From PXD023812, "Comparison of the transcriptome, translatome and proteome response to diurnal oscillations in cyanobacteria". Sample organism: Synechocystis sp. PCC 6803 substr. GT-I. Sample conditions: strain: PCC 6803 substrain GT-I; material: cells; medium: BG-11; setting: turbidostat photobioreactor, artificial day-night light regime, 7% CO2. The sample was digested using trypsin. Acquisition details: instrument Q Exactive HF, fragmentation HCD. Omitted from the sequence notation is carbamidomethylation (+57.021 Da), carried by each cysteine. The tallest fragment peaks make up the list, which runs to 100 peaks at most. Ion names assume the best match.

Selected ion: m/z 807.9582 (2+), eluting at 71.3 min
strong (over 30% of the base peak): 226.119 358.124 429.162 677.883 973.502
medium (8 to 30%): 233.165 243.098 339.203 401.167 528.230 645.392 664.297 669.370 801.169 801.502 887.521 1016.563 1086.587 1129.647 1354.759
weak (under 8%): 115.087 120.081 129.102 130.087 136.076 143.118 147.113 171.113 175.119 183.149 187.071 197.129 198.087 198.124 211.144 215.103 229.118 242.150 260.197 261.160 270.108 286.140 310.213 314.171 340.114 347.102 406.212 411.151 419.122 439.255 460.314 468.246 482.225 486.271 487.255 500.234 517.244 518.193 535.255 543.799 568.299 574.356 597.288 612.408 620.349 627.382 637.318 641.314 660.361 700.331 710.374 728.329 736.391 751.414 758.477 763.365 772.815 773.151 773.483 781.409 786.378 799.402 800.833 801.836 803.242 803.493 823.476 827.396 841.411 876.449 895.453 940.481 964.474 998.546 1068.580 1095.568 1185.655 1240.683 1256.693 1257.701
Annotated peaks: immonium F 120.081 | y1-H2O 129.102 | y1-NH3 130.087 | y1 147.113 | a2 233.165 | y2 260.197 | b2 261.160 | internal-EIA 314.171 | internal-PQL 339.203 | y4 460.314 | internal-PQLE 468.246 | b4 486.271 | internal-QLEE 500.234 | y5 574.356 | internal-PQLEE 597.288 | y11-H2O 2+ 620.349 | y6-H2O 627.382 | y6 645.392 | y12-NH3 2+ 669.370 | y12 2+ 677.883 | internal-PQLEEI 710.374 | y13 2+ 751.414 | y7 758.477 | y8 887.521 | y9-H2O 998.546 | y9 1016.563 | y10 1129.647 | y11-NH3 1240.683 | y11 1257.701 | y12 1354.759
Peptide: IFPQLEEIANSLLK (very strong, 99%)
Mods: none | Precursor error: -0.6 ppm | Matched intensity: 30% | Residues the ladder does not order: S11-L12